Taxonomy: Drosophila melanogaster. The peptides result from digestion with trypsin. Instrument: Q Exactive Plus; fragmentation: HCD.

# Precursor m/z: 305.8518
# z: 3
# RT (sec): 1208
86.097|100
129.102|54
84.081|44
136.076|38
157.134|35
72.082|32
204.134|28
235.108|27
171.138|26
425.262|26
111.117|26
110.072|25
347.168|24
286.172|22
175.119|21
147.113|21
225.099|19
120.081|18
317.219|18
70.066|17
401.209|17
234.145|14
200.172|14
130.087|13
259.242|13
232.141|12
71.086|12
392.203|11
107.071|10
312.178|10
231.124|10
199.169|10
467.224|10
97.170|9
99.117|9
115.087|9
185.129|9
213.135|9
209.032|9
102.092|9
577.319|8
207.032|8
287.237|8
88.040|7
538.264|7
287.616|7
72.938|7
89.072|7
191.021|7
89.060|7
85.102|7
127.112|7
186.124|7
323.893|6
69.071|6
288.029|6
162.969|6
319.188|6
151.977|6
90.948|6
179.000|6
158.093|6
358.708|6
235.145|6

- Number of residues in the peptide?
  It contains 8 residues.

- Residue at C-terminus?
  K, lysine.

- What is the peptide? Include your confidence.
  AKHYVIGK
Probability correct: 0.99

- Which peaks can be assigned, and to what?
  72.082 is imm(V); 84.081 is imm(K-17); 86.097 is imm(L/I); 110.072 is imm(H); 129.102 is y1-18; 130.087 is y1-17; 136.076 is imm(Y); 147.113 is y1; 186.124 is y2-18; 204.134 is y2; 317.219 is y3; 319.188 is b3-18; 358.708 is y6^2

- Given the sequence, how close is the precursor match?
  With a calculated m/z of 305.8519, the error comes to -0.2 ppm.

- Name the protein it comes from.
  Miles to go, isoform E (mtgo, B7YZW3), residues 1087 to 1094; it is shared, with other genes numbering 2.